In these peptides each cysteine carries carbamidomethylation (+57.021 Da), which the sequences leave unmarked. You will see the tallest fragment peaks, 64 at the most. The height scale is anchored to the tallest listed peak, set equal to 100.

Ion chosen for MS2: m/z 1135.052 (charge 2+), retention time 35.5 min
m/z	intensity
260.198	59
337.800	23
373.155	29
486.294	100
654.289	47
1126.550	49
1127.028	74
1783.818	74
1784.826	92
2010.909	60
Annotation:
260.20,y2
486.29,y4
654.29,b6
1126.55,p-NH3^2
1783.82,b16
1784.83,b16 isotope
Peptide: [-17.0265]-QAWEGVLNSAVDRMNEPEIK (60%); none of these (40%)
Measured neutral mass: 2268.089 Da

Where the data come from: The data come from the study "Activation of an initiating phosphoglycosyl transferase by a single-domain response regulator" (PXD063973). Sample organism: Myxococcus xanthus DK 1622. Cleaved with trypsin. Measured on Orbitrap Exploris 480 (HCD).